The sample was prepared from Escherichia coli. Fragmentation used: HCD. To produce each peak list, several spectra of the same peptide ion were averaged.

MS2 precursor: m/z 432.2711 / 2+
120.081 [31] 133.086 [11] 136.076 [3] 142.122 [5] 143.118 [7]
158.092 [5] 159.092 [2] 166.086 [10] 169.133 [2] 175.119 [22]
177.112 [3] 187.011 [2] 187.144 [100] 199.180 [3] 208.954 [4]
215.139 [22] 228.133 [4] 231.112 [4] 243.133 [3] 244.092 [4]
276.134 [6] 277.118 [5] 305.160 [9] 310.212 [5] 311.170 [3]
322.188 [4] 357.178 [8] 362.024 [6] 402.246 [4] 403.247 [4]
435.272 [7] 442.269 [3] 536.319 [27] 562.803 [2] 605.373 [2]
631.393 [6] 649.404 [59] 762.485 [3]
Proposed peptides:
* TLLTLFR (almost certain, 99%)
Molecular formula: C41H70N10O10 | Calculated monoisotopic mass: 862.5276 Da | Explained intensity: 74% | Order taken from the database: none
Annotation:
120.081 → imm F
158.092 → y1-NH3
175.119 → y1
187.144 → a2
215.139 → b2
305.160 → y2-NH3
310.212 → b3-H2O
322.188 → y2
435.272 → y3
536.319 → y4
631.393 → y5-H2O
649.404 → y5
762.485 → y6